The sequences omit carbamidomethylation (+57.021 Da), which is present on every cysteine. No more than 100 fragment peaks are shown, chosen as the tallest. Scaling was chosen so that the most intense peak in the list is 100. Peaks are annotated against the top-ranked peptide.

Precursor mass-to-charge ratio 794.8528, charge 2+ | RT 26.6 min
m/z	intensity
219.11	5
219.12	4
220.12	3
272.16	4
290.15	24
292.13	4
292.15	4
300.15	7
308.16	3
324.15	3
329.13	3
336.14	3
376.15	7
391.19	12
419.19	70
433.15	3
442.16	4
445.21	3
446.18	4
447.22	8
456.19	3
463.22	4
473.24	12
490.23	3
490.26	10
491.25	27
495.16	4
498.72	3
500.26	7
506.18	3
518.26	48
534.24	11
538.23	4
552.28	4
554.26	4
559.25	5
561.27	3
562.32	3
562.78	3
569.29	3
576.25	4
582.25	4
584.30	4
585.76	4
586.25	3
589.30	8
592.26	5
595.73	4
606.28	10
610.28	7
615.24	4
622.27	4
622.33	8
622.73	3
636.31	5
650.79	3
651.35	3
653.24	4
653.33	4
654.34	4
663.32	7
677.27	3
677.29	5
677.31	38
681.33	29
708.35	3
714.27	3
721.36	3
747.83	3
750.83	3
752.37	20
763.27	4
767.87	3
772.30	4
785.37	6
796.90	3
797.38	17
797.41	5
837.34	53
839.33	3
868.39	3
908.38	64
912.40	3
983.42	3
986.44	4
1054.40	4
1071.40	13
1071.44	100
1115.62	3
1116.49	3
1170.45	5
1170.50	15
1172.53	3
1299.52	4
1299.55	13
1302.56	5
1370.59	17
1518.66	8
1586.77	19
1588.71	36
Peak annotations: 219.12 b2, 290.15 b3, 419.19 b4, 446.18 y8-NH3^2+, 447.22 internal FAEV, 463.22 internal AEVY, 473.24 y4-H2O, 490.26 a5, 491.25 y4, 500.26 b5-H2O, 518.26 b5, 585.76 y10^2+, 606.28 y5, 653.33 a6, 663.32 b6-H2O, 677.29 y12-NH3^2+, 677.31 y6, 681.33 b6, 750.83 y13-NH3^2+, 752.37 b7, 837.34 y7, 908.38 y8, 912.40 b8, 983.42 b9, 1071.44 y9, 1170.50 y10, 1299.55 y11, 1370.59 y12
Rank 1: AFAEVYACADSQEK, confident
Error: +2.2 ppm | Intensity explained: 62% | Source protein: Catalase-peroxidase (katG, O31066) | Position in protein: 692-705 | Taxon: Caulobacter vibrioides | Precursor neutral mass: 1587.691 Da

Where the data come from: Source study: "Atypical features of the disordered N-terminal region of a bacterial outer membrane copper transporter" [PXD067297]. Sample origin: Caulobacter vibrioides NA1000. Sample conditions: strain: NA1000; medium: PYE. Protein cleavage by trypsin. Data were collected on timsTOF Pro.